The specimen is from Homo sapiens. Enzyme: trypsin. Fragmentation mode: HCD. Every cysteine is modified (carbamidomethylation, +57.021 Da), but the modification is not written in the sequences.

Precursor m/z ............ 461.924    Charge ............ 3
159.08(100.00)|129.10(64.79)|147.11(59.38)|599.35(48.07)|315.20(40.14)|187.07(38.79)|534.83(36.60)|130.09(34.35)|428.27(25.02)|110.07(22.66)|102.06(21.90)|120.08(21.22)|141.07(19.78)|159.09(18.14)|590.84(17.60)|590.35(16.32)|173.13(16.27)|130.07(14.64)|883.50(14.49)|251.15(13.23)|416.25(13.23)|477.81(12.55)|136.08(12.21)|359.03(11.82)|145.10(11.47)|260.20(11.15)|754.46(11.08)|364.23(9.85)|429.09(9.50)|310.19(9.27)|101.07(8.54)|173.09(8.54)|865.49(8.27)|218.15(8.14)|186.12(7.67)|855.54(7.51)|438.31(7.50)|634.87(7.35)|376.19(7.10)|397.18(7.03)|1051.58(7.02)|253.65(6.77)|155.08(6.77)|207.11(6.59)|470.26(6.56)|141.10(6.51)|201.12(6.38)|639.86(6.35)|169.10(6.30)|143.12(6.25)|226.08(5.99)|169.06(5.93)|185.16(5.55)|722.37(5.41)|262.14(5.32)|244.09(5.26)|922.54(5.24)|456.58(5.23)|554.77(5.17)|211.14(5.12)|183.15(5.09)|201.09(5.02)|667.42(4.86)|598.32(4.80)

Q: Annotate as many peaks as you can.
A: 147.11 -> y1 | 218.15 -> y2 | 315.20 -> y3 | 416.25 -> y4 | 855.54 -> y8 | 428.27 -> y8(2+) | 477.81 -> y9(2+) | 534.83 -> y10(2+) | 599.35 -> y11(2+) | 634.87 -> y12(2+) | 187.07 -> b2 | 129.10 -> y1-H2O | 130.09 -> y1-NH3 | 201.12 -> y2-NH3 | 590.35 -> y11-H2O(2+) | 590.84 -> y11-NH3(2+) | 169.06 -> b2-H2O | 159.08 -> a2 | 141.10 -> int. PA-CO | 169.10 -> int. PA | 173.09 -> int. AE-CO | 201.09 -> int. AE | 226.08 -> int. EN-H2O | 244.09 -> int. EN | 102.06 -> E immonium

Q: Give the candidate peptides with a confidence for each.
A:
#1 DAENVGRLITPAK - 99%